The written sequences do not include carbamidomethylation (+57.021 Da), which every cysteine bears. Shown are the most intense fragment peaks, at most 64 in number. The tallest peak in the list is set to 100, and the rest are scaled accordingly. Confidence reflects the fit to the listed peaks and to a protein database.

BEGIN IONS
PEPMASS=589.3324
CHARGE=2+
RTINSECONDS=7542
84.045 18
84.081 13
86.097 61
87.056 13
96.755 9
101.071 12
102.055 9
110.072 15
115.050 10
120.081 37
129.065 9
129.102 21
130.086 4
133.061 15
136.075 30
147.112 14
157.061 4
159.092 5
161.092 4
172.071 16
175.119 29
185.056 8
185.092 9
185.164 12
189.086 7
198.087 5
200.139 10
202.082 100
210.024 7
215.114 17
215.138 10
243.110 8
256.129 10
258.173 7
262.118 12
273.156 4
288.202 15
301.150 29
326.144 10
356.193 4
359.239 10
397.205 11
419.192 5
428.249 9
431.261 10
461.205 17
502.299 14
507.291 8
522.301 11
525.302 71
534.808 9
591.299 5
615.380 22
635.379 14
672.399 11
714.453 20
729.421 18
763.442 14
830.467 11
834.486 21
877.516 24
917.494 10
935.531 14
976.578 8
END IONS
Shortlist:
  SNVYVIAGQVK (prob. 0.99)
PTMs: none; Chemical formula: C53H88N14O16; Mass error: -0.0 ppm; Share of listed intensity explained: 43%; Bonds covered: 7 of 10; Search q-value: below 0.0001; Order taken from the database: S1-N2, G8-V10
Peaks accounted for: imm(Q-NH3) = 84.05, imm(K-NH3) = 84.08, imm(L/I) = 86.10, imm(N) = 87.06, imm(Q) = 101.07, y1-H2O = 129.10, y1-NH3 = 130.09, imm(Y) = 136.08, y1 = 147.11, b2-NH3 = 185.06, b2 = 202.08, a3 = 273.16, b3 = 301.15, int(AGQV) = 356.19, y4 = 431.26, y5 = 502.30, y6 = 615.38, y7 = 714.45, y8 = 877.52, y9 = 976.58
Probably mixed in: GGGATAQLYAIR [z=2] - b2 = 115.05, b3 = 172.07, y1 = 175.12, b4 = 243.11, y2 = 288.20, y3 = 359.24, y4 = 522.30, y6 = 763.44, y7 = 834.49, y8 = 935.53

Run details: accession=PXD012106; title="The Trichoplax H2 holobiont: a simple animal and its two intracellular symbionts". The sample is from Trichoplax sp. H2. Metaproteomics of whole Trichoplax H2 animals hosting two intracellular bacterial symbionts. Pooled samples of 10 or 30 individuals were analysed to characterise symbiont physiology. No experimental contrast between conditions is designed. Sample conditions: material: whole animals. Proteins were digested with trypsin. Measured on Q Exactive (HCD).